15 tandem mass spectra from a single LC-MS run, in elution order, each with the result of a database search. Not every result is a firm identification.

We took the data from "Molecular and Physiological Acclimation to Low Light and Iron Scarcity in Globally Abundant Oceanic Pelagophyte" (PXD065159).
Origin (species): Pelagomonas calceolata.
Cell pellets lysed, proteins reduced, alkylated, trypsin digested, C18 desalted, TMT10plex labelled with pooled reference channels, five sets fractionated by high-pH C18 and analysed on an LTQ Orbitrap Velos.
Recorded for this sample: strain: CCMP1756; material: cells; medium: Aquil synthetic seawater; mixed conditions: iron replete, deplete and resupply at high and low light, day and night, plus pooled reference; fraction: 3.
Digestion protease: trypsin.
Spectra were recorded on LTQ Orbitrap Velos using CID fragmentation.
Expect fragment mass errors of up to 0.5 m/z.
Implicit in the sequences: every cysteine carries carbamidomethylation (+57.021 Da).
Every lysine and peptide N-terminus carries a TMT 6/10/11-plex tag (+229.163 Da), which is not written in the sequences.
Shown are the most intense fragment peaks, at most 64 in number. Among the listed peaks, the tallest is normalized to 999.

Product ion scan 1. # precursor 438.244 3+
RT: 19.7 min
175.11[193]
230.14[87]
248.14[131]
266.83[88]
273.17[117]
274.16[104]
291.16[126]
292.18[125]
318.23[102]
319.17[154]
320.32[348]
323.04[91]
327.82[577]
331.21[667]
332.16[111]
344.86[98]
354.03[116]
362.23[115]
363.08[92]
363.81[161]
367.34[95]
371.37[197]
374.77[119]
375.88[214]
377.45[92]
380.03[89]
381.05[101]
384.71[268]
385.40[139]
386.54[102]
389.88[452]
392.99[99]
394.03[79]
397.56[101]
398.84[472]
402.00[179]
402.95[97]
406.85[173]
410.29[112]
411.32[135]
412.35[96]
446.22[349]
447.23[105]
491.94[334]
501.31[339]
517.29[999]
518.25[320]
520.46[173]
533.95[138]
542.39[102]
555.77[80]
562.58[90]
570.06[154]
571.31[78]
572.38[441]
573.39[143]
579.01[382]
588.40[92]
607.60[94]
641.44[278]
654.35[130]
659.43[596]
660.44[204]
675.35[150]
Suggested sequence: TVAASHADGVR
Assignment confidence: confident
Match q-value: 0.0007; Measured neutral mass: 1311.710 Da; Stretches of unproven order: T1-A3, D8-G9
Labelled peaks:
mz,ion
175.11,y1
274.16,y2
446.22,y4
517.29,y5
654.35,y6
327.82,y6++
371.37,y7++
406.85,y8++
501.31,b3
572.38,b4
659.43,b5
398.84,b6++
520.46,b9++
570.06,b10++
389.88,b6-H2O++
331.21,y3 or b1
491.94,y10++ or b8++
447.23,y4 isotope
518.25,y5 isotope
573.39,b4 isotope
660.44,b5 isotope

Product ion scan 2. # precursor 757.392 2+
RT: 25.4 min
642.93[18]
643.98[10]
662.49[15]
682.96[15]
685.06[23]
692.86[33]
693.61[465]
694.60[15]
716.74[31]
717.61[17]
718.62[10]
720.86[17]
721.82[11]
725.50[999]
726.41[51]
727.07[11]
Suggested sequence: M[+15.9949]QAM[+15.9949]ENATK
Assignment confidence: tentative
Measured neutral mass: 1512.769 Da
Labelled peaks: none

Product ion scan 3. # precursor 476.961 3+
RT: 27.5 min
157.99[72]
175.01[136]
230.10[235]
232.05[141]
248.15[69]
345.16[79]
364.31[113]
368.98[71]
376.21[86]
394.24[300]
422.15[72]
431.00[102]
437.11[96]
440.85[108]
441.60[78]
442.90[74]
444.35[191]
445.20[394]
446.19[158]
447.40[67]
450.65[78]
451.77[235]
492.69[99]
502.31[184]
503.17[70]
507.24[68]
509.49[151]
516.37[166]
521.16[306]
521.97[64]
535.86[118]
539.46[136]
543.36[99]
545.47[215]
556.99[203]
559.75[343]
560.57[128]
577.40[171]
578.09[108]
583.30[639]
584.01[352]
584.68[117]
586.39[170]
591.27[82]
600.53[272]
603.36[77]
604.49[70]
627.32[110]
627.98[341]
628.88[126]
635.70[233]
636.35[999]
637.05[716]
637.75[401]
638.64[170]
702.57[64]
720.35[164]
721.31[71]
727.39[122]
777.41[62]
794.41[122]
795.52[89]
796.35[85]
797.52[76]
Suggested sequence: SAGPQGVAKR
Assignment confidence: fairly confident
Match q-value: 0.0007; Measured neutral mass: 1427.861 Da; Stretches of unproven order: Q5-G6, A8-K9
Labelled peaks:
mz,ion
175.01,y1
603.36,y3
702.57,y4
444.35,y6++
492.69,y7++
521.16,y8++
556.99,y9++
445.20,b3
727.39,b6
364.31,b6++
627.98,b9++
586.39,y3-NH3
446.19,b3 isotope

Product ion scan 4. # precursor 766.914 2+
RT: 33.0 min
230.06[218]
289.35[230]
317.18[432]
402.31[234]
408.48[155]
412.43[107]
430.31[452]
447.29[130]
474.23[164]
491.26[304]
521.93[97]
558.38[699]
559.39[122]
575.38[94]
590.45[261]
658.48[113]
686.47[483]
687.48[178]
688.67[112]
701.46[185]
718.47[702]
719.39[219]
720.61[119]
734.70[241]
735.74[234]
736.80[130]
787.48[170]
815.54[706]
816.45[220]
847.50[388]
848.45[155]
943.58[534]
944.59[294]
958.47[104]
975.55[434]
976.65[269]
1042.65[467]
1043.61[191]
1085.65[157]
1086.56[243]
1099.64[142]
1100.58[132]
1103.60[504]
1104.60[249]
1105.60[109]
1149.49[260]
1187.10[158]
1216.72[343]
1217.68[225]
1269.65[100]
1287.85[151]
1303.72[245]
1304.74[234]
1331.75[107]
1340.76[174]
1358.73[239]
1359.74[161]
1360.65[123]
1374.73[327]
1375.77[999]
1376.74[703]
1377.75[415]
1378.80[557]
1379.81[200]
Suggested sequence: SIQQEQVGSTAR
Assignment confidence: confident
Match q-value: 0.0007; Measured neutral mass: 1531.813 Da; Stretches of unproven order: S9-T10
Labelled peaks:
mz,ion
491.26,y5
590.45,y6
718.47,y7
847.50,y8
975.55,y9
1103.60,y10
1216.72,y11
317.18,b1
430.31,b2
558.38,b3
686.47,b4
815.54,b5
943.58,b6
1042.65,b7
1099.64,b8
1287.85,b10
1358.73,b11
474.23,y5-NH3
701.46,y7-NH3
1085.65,y10-H2O
1086.56,y10-NH3
412.43,b2-H2O
1269.65,b10-H2O
1340.76,b11-H2O
289.35,a1
402.31,a2
658.48,a4
787.48,a5
559.39,b3 isotope
687.48,b4 isotope
719.39,y7 isotope
816.45,b5 isotope
848.45,y8 isotope
944.59,b6 isotope
976.65,y9 isotope
1043.61,b7 isotope
1104.60,y10 isotope
1217.68,y11 isotope
1359.74,b11 isotope

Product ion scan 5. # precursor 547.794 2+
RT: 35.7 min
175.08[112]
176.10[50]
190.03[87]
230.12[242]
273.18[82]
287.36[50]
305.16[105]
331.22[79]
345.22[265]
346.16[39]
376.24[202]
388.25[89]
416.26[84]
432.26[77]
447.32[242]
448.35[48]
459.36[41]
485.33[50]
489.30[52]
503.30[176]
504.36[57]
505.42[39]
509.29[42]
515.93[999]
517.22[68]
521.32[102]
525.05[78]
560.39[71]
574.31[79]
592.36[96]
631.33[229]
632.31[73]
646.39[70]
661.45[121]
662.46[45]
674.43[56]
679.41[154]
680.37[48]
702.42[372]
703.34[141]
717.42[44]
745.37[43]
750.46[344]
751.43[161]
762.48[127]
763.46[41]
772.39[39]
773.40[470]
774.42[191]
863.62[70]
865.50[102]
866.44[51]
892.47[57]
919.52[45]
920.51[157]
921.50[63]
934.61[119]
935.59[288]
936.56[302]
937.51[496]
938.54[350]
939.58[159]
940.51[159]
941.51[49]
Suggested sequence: DASAGAAFR
Assignment confidence: confident
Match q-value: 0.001; Measured neutral mass: 1093.573 Da; Stretches of unproven order: none
Labelled peaks:
mz,ion
175.08,y1
521.32,y5
592.36,y6
679.41,y7
750.46,y8
345.22,b1
416.26,b2
503.30,b3
574.31,b4
631.33,b5
702.42,b6
773.40,b7
920.51,b8
305.16,y2-NH3
447.32,y4-NH3
661.45,y7-H2O
485.33,b3-H2O
388.25,a2
674.43,a6
892.47,a8
448.35,y4-NH3 isotope
632.31,b5 isotope
680.37,y7 isotope
703.34,b6 isotope
751.43,y8 isotope
774.42,b7 isotope
921.50,b8 isotope

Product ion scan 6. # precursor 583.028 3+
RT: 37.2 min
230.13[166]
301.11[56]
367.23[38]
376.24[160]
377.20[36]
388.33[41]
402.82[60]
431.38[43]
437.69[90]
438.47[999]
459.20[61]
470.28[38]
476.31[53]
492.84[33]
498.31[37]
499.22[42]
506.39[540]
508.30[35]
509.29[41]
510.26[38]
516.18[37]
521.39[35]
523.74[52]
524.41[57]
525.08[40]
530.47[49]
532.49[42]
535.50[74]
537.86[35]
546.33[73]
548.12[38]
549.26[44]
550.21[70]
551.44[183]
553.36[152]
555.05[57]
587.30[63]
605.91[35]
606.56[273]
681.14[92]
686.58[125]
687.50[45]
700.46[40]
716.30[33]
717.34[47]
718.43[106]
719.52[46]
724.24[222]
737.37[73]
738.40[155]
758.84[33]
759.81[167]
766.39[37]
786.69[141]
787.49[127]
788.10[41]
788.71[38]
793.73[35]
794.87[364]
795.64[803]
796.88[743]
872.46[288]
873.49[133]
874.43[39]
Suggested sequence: ASAQLGDAAKK
Assignment confidence: confident
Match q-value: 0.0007; Measured neutral mass: 1746.062 Da; Stretches of unproven order: G6-D7, A8-K10
Labelled peaks:
mz,ion
376.24,y1
438.47,y4++
524.41,y6++
724.24,y10++
301.11,b1
388.33,b2
459.20,b3
230.13,b3++
587.30,b4
700.46,b5
872.46,b7
686.58,b10++
786.69,y3-H2O
377.20,y1 isotope
873.49,b7 isotope

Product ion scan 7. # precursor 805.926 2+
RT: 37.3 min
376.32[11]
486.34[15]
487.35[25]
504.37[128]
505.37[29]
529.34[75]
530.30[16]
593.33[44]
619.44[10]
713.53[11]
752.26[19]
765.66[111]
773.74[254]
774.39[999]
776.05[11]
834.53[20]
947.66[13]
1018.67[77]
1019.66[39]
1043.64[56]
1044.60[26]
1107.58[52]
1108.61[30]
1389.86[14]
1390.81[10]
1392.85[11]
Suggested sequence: TM[+15.9949]DALNTDQK
Assignment confidence: fairly confident
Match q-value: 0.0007; Measured neutral mass: 1609.837 Da; Stretches of unproven order: T1-D3, A4-L5, N6-T7
Labelled peaks:
mz,ion
376.32,y1
504.37,y2
619.44,y3
834.53,y5
1018.67,y7
593.33,b3
1107.58,b8
486.34,y2-H2O
487.35,y2-NH3
505.37,y2 isotope
1019.66,y7 isotope
1108.61,b8 isotope

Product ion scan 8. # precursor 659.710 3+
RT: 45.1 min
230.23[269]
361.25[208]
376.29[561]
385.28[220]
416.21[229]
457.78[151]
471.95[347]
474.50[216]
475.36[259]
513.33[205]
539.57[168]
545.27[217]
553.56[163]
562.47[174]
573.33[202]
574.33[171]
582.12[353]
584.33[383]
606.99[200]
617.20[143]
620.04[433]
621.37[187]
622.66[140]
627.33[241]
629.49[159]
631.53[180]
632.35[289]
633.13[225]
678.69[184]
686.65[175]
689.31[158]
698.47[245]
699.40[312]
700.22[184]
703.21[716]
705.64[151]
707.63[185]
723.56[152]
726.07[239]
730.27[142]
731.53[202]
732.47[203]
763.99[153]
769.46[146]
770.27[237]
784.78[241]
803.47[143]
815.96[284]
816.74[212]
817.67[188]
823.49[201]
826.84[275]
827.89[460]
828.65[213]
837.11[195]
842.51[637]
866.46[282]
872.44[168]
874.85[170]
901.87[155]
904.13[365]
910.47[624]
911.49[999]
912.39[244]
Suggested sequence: NLKQYGELPETAR
Assignment confidence: confident
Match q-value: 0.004; Measured neutral mass: 1976.108 Da; Stretches of unproven order: N1-Q4, G6-L8, P9-E10, A12-R13
Labelled peaks:
mz,ion
573.33,y5
872.44,y8
471.95,b4++
553.56,b5++
703.21,b8++
815.96,b10++
866.46,b11++
582.12,b6++ or y10++

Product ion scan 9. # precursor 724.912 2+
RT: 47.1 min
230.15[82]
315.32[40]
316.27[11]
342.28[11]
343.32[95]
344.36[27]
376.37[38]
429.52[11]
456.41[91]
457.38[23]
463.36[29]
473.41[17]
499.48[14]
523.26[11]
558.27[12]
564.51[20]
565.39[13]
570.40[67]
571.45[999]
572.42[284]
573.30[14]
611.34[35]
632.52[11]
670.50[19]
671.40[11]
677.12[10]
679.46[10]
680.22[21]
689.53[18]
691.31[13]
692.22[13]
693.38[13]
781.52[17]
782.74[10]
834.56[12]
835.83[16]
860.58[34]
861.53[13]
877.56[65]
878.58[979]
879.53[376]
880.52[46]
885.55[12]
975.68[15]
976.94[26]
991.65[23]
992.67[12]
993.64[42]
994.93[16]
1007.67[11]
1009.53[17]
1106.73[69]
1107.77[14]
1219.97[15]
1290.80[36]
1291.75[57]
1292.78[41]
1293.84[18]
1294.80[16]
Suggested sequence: ILDPGCTSK
Assignment confidence: confident
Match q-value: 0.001; Measured neutral mass: 1447.809 Da; Stretches of unproven order: P4-C6
Labelled peaks:
mz,ion
376.37,y1
463.36,y2
564.51,y3
878.58,y6
993.64,y7
1106.73,y8
343.32,b1
456.41,b2
571.45,b3
885.55,b6
860.58,y6-H2O
315.32,a1
457.38,b2 isotope
572.42,b3 isotope
879.53,y6 isotope
1107.77,y8 isotope

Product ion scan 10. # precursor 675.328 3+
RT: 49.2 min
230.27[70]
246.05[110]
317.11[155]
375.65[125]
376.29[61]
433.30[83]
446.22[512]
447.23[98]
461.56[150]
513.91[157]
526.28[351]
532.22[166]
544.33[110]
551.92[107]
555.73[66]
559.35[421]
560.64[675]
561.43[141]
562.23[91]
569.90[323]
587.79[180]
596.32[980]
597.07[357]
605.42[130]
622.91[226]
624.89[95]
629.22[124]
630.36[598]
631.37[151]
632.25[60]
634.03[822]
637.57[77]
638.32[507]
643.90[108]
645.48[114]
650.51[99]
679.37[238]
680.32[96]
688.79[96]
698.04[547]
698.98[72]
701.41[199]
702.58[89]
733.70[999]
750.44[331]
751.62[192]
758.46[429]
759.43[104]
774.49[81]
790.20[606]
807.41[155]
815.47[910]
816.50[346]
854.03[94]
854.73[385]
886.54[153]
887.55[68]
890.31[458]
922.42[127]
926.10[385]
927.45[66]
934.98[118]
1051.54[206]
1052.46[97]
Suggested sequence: ACAFAGDESAGGAALEAAR
Assignment confidence: confident
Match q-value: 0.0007; Measured neutral mass: 2022.962 Da; Stretches of unproven order: A1-A3, A18-R19
Labelled peaks:
mz,ion
246.05,y2
317.11,y3
446.22,y4
559.35,y5
630.36,y6
701.41,y7
758.46,y8
815.47,y9
886.54,y10
551.92,y12++
532.22,b3
679.37,b4
750.44,b5
807.41,b6
922.42,b7
1051.54,b8
569.90,b9++
605.42,b10++
634.03,b11++
698.04,b13++
733.70,b14++
790.20,b15++
854.73,b16++
890.31,b17++
596.32,b10-H2O++
624.89,b11-H2O++
688.79,b13-H2O++
433.30,a2
447.23,y4 isotope
631.37,y6 isotope
680.32,b4 isotope
702.58,y7 isotope
751.62,b5 isotope
759.43,y8 isotope
816.50,y9 isotope
887.55,y10 isotope
1052.46,b8 isotope

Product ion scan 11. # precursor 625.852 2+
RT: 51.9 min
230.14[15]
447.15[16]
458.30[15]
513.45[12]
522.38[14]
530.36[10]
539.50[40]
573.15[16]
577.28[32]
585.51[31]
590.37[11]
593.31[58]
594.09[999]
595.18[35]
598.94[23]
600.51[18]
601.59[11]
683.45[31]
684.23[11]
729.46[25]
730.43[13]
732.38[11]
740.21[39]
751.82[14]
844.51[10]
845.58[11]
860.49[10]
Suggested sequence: LGLSELSM[+15.9949]R
Assignment confidence: fairly confident
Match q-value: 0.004; Measured neutral mass: 1249.689 Da; Stretches of unproven order: L1-E5, L6-R9
Labelled peaks:
mz,ion
729.46,b5
730.43,b5 isotope

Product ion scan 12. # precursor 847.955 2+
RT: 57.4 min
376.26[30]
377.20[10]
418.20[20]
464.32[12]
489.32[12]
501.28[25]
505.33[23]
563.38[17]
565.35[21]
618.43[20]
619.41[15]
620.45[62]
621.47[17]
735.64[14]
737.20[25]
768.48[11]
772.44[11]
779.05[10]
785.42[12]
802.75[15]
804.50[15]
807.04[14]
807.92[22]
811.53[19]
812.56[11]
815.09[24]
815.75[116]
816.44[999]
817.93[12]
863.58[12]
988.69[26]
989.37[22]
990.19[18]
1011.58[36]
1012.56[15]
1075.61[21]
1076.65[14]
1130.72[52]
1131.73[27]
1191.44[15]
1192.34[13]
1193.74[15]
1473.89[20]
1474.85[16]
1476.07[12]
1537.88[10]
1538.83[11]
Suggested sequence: GMM[+15.9949]PGIQDMLK
Assignment confidence: leaning
Other candidates: GM[+15.9949]MPGIQDMLK [doubtful]
These differ only in where the modification sits.
Measured neutral mass: 1693.895 Da
Labelled peaks for the leading candidate:
mz,ion
376.26,y1
620.45,y3
1130.72,y8
565.35,b3
1075.61,b8
377.20,y1 isotope
621.47,y3 isotope
1076.65,b8 isotope
1131.73,y8 isotope

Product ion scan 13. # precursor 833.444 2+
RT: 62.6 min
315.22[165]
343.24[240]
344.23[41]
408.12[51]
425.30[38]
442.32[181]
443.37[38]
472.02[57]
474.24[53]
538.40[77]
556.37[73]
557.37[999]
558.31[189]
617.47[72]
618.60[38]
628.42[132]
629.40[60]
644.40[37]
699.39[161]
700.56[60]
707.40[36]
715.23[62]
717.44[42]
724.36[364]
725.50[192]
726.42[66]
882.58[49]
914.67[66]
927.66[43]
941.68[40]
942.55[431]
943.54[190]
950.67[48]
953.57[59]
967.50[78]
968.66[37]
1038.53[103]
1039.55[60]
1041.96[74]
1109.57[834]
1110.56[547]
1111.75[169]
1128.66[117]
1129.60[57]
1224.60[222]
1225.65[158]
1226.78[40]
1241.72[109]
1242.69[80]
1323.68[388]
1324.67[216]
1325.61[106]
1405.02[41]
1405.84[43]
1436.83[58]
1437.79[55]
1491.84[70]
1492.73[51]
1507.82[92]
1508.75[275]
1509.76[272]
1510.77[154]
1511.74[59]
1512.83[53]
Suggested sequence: IVDAANEWIYSR
Assignment confidence: confident
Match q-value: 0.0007; Measured neutral mass: 1664.873 Da; Stretches of unproven order: N6-E7, Y10-S11
Labelled peaks:
mz,ion
425.30,y3
538.40,y4
724.36,y5
967.50,y7
1038.53,y8
1109.57,y9
1224.60,y10
1323.68,y11
343.24,b1
442.32,b2
557.37,b3
628.42,b4
699.39,b5
942.55,b7
1128.66,b8
1241.72,b9
1491.84,b11
408.12,y3-NH3
707.40,y5-NH3
315.22,a1
443.37,b2 isotope
558.31,b3 isotope
629.40,b4 isotope
700.56,b5 isotope
725.50,y5 isotope
943.54,b7 isotope
968.66,y7 isotope
1039.55,y8 isotope
1110.56,y9 isotope
1129.60,b8 isotope
1225.65,y10 isotope
1242.69,b9 isotope
1324.67,y11 isotope
1492.73,b11 isotope

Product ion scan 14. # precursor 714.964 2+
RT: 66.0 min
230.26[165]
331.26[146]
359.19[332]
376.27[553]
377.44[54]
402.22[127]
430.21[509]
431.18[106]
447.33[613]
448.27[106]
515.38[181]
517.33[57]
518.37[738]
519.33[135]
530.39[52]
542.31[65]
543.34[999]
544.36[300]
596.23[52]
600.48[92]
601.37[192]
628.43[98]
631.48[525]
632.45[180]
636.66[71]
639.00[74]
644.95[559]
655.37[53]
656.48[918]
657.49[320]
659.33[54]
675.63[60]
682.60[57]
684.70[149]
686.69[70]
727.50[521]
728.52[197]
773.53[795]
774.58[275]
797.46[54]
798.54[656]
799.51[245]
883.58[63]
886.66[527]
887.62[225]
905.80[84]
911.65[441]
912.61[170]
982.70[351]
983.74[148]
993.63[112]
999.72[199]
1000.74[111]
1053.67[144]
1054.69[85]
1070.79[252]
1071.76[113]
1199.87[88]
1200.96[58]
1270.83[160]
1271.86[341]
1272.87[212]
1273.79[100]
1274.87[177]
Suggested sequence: EALLAALAAK
Assignment confidence: confident
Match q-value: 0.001; Measured neutral mass: 1427.913 Da; Stretches of unproven order: none
Labelled peaks:
mz,ion
376.27,y1
447.33,y2
518.37,y3
631.48,y4
773.53,y6
886.66,y7
999.72,y8
1070.79,y9
359.19,b1
430.21,b2
543.34,b3
656.48,b4
727.50,b5
798.54,b6
911.65,b7
982.70,b8
1053.67,b9
331.26,a1
402.22,a2
515.38,a3
628.43,a4
883.58,a7
377.44,y1 isotope
431.18,b2 isotope
448.27,y2 isotope
519.33,y3 isotope
544.36,b3 isotope
632.45,y4 isotope
657.49,b4 isotope
728.52,b5 isotope
774.58,y6 isotope
799.51,b6 isotope
887.62,y7 isotope
912.61,b7 isotope
983.74,b8 isotope
1000.74,y8 isotope
1054.69,b9 isotope
1071.76,y9 isotope

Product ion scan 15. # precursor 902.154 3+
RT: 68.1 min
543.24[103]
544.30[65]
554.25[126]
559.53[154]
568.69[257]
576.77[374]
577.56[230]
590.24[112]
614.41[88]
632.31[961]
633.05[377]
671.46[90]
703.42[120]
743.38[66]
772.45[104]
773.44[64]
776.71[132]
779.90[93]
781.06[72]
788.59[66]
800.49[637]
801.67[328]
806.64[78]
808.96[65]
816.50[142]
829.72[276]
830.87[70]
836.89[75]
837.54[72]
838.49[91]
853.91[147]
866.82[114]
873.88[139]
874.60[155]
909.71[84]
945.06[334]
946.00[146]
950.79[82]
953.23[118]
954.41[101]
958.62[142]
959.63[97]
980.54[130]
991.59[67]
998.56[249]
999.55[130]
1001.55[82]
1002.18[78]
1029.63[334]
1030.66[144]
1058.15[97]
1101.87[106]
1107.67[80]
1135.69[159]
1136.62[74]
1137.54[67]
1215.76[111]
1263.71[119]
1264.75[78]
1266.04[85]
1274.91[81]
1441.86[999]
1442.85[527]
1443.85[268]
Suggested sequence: AIEAGEPTHQPESVAAALLSSLQR
Assignment confidence: confident
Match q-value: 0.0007; Measured neutral mass: 2703.440 Da; Stretches of unproven order: A1-E3, P7-T8, P11-E12, S13-V14, S21-Q23
Labelled peaks:
mz,ion
590.24,y5
703.42,y6
816.50,y7
958.62,y9
1029.63,y10
1215.76,y12
1441.86,y14
853.91,y16++
953.23,y18++
543.24,b3
614.41,b4
671.46,b5
800.49,b6
998.56,b8
1135.69,b9
1263.71,b10
632.31,b10++
838.49,b14++
873.88,b15++
909.71,b16++
945.06,b17++
1001.55,b18++
1058.15,b19++
1101.87,b20++
1266.04,b23++
980.54,b8-H2O
779.90,b13-H2O++
772.45,a6
1107.67,a9
801.67,b6 isotope
959.63,y9 isotope
999.55,b8 isotope
1030.66,y10 isotope
1136.62,b9 isotope
1264.75,b10 isotope
1442.85,y14 isotope